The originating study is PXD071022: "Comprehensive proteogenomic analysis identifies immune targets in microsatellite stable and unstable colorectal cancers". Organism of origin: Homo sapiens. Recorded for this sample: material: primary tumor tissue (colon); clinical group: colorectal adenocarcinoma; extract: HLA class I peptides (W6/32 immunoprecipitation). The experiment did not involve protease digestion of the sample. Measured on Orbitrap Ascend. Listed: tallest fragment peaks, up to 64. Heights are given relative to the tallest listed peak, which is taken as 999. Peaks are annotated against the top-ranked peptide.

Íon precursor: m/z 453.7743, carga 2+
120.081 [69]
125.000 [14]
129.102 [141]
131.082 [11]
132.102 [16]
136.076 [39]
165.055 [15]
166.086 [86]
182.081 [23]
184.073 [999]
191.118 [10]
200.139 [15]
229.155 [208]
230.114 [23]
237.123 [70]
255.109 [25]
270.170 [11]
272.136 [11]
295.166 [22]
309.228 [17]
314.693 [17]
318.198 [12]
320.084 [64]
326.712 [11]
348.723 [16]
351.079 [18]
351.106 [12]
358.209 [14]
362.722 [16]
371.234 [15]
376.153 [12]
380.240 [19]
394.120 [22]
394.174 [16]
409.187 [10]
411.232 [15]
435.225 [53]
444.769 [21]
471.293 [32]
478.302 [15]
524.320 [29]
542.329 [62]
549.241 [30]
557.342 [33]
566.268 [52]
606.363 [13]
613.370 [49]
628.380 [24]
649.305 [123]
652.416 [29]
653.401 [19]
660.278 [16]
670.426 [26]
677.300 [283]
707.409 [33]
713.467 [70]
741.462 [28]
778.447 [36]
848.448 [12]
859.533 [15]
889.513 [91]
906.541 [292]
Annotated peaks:
mz,ion
166.086,y1
237.123,y2
478.302,y4
606.363,y5
707.409,y6
778.447,y7
200.139,b2
557.342,b5
670.426,b6
741.462,b7
371.234,b7²⁺
411.232,b4-H2O
270.170,b5-H2O²⁺
652.416,b6-H2O
653.401,b6-NH3
326.712,b6-H2O²⁺
362.722,b7-NH3²⁺
713.467,a7
444.769,p-H2O²⁺
906.541,p
120.081,F immonium
Sequence: KATQKIAF
Reliability: 0.99
Mods: none
Formula: C42H71N11O11
Calculated mass: 905.5335 Da
Precursor mass error: +0.7 ppm
Bond coverage: 7 of 7
Source protein: Complement C1q subcomponent subunit B (C1QB, P02746)
Species: Homo sapiens
Measured neutral mass: 905.534 Da
Stretches of unproven order: none